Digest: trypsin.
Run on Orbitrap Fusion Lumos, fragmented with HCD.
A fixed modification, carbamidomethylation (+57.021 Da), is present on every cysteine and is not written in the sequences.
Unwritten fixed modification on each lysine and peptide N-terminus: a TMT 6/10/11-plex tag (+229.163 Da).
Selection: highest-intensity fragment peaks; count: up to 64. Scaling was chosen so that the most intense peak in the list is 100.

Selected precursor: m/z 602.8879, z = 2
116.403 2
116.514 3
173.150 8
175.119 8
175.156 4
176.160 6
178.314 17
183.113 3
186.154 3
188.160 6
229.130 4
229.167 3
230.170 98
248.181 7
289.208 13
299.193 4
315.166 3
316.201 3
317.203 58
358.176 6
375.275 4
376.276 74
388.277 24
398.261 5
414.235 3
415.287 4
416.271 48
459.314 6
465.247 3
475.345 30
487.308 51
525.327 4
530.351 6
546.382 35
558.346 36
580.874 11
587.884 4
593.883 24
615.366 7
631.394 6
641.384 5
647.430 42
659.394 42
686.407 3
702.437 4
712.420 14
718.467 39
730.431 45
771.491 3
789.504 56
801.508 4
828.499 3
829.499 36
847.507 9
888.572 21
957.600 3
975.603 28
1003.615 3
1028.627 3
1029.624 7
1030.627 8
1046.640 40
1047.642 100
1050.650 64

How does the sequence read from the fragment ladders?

The neutral mass calculated from the precursor m/z 602.8879 and charge 2+ is 1203.761 Da.

We read the y series from the C-terminus, starting from water plus a proton (19.018):
y1 376.276: +357.258 = K(+229.16)
y2 475.345: +99.069 = V
y3 546.382: +71.037 = A
y4 647.430: +101.048 = T
y5 718.467: +71.037 = A
y6 789.504: +71.037 = A
y7 888.572: +99.068 = V
Intact peptide (MH+) less the final y ion: 316.20 = S with the terminal +229.16

Stepping through the b ions from the N-terminus, beginning from a proton (1.007):
b1 317.203: +316.196 = S with the terminal +229.16
b2 416.271: +99.068 = V
b3 487.308: +71.037 = A
b4 558.346: +71.038 = A
b5 659.394: +101.048 = T
b6 730.431: +71.037 = A
b7 829.499: +99.068 = V
Mass difference, last b ion to MH+ minus H2O: 357.26 = K(+229.16)

Record: peptide SVAATAVK, matched; mass 1203.759 Da, calculated.

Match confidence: 0.99
Fragment matches:
tag ion: 230.170
a1: 289.208
AATA internal: 315.166
b1: 317.203
y1: 376.276
a2: 388.277
b2-H2O: 398.261
b2: 416.271
a3: 459.314
y2: 475.345
b3: 487.308
a4: 530.351
y3: 546.382
b4: 558.346
parent-H2O++: 593.883
a5: 631.394
b5-H2O: 641.384
y4: 647.430
b5: 659.394
a6: 702.437
b6-H2O: 712.420
y5: 718.467
b6: 730.431
y6-H2O: 771.491
y6: 789.504
a7: 801.508
b7: 829.499
y7: 888.572